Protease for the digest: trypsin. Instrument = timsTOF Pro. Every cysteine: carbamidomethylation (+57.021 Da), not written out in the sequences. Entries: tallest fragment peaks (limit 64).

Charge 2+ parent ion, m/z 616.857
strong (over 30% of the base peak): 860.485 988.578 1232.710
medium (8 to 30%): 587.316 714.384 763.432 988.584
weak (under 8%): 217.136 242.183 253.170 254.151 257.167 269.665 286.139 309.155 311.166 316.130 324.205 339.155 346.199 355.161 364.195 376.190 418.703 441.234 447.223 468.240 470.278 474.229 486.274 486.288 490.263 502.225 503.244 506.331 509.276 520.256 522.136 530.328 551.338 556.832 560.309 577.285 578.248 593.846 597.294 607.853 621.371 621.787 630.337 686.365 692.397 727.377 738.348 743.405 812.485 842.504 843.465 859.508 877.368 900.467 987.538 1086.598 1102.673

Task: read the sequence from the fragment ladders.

Precursor record: m/z 616.857 | charge 2+ | neutral mass 1231.699 Da.

y ions read from the C-terminal end; the starting point is water plus a proton (19.018):
y(n) 506.331: +487.313 = a gap (residues unknown)
y(n) 621.371: +115.040 = D
y(n) 692.397: +71.026 = A
y(n) 763.432: +71.035 = A
y(n) 860.485: +97.053 = P
y(n) 988.584: +128.099 = K
From the last y ion to the intact peptide (MH+): 244.12 = maybe F + P, or L/I + M; order not shown

The b series is read from the N-terminus and starts from a proton (1.007):
b(n) 470.278: +469.271 = a gap (residues unknown)
b(n) 727.377: +257.099 = maybe A + W, or C(+57.02) + P, or E + Q; order not shown
b(n) 987.538: +260.161 = maybe F + L/I; order not shown
b(n) 1086.598: +99.060 = V
Last b ion to whole peptide (MH+, less water): 128.10 = K

What the steps support is {244.12}KPAAD{260.161}VK; they leave the rest open.

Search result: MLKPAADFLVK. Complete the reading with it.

ML accounts for the 244.12 gap (calc. 244.125).
FL accounts for the 260.161 gap (calc. 260.152).
The whole peptide comes to 1231.700 Da, against 1231.699 measured.

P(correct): 99%
Peak annotations: 217.136 [a2]; 355.161 [int PAAD]; 364.195 [b7^2+]; 447.223 [int ADFL]; 470.278 [b4]; 486.288 [y9-NH3^2+]; 502.225 [int PAADF]; 506.331 [y4]; 551.338 [y10^2+]; 607.853 [precursor-H2O^2+]; 621.371 [y5]; 692.397 [y6]; 727.377 [b7]; 763.432 [y7]; 843.465 [y8-NH3]; 860.485 [y8]; 987.538 [b9]; 988.584 [y9]; 1086.598 [b10]; 1232.710 [precursor]